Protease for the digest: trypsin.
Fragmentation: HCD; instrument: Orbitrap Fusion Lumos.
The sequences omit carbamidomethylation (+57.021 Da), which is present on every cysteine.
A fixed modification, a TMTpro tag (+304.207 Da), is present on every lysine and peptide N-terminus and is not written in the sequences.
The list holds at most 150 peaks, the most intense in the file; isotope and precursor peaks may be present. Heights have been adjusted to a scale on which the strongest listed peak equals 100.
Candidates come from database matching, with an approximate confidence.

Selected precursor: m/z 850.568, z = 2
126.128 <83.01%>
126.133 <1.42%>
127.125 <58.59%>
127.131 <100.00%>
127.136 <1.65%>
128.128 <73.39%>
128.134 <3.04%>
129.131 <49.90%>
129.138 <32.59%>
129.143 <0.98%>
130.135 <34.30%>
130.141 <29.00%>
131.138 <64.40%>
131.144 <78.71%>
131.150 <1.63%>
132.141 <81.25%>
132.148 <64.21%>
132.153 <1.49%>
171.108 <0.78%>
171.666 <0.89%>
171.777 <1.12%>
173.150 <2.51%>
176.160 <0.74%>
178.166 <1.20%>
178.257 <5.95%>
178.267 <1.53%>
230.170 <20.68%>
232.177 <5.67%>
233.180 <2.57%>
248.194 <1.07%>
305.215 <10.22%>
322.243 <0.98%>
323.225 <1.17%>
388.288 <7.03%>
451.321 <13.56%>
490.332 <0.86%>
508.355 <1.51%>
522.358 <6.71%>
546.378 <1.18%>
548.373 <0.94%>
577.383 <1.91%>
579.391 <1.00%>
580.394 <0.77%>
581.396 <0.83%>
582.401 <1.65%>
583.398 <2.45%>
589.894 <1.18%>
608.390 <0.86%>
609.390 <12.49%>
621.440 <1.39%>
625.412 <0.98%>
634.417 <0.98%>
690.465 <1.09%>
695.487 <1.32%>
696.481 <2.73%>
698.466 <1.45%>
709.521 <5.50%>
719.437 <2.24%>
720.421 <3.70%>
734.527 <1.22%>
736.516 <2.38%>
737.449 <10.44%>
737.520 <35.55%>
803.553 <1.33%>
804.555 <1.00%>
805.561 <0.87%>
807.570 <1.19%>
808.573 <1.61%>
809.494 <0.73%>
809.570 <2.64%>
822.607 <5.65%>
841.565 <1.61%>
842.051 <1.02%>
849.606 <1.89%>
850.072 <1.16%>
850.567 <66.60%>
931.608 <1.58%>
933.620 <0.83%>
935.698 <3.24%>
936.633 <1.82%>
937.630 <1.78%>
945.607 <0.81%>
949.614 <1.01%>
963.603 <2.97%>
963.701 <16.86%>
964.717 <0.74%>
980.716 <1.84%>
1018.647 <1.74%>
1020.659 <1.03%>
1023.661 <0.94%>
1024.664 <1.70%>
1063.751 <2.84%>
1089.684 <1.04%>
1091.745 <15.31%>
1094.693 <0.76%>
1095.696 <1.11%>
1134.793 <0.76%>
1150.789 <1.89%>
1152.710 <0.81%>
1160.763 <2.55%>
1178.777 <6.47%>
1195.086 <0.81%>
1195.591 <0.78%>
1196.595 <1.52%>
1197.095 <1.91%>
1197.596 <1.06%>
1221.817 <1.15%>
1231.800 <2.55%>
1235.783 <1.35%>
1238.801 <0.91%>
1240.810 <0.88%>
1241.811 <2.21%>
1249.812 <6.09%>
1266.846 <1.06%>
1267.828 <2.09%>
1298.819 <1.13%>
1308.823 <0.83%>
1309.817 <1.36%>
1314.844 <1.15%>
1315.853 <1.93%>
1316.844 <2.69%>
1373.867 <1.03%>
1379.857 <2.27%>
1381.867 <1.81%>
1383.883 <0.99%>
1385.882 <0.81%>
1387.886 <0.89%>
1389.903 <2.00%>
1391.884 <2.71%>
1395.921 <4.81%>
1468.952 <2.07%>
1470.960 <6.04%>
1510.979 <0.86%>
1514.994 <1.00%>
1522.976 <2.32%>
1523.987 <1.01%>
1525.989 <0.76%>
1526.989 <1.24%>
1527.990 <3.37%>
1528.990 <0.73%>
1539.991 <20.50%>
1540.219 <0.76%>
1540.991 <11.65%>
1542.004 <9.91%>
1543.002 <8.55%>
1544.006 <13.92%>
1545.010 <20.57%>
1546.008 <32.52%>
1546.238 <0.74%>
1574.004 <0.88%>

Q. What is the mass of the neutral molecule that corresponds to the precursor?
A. Taking the proton mass 1.00728 off the m/z and then multiplying by 2 gives 1699.121 Da.

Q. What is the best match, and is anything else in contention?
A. KIIQSAK - 0.95

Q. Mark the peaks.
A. tag reporter = 126.128, tag reporter = 126.133, tag reporter = 127.125, tag reporter = 127.131, tag reporter = 127.136, tag reporter = 128.128, tag reporter = 128.134, tag reporter = 129.131, tag reporter = 129.138, tag reporter = 129.143, tag reporter = 130.135, tag reporter = 130.141, tag reporter = 131.138, tag reporter = 131.144, tag reporter = 131.150, tag reporter = 132.141, tag reporter = 132.148, tag reporter = 132.153, cleaved tag = 305.215, y1 = 451.321, y2 = 522.358, b4++ = 546.378, b5++ = 589.894, y3 = 609.390, b6++ = 625.412, a1 = 709.521, y4-H2O = 719.437, y4-NH3 = 720.421, y4 = 737.449, b1 = 737.520, a2 = 822.607, precursor-H2O++ = 841.565, precursor-NH3++ = 842.051, precursor++ = 850.567, a3 = 935.698, y6-H2O = 945.607, a4 = 1063.751, b4 = 1091.745, a5 = 1150.789, b5-H2O = 1160.763, b5 = 1178.777, a6 = 1221.817, b6-H2O = 1231.800, b6 = 1249.812

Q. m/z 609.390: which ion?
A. Peak at m/z 609.390, assigned y3: the last 3 residues (SAK), charge 1+.

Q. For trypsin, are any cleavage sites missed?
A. It contains 1, located after K1.

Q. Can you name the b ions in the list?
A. b1, b4, b5 and b6.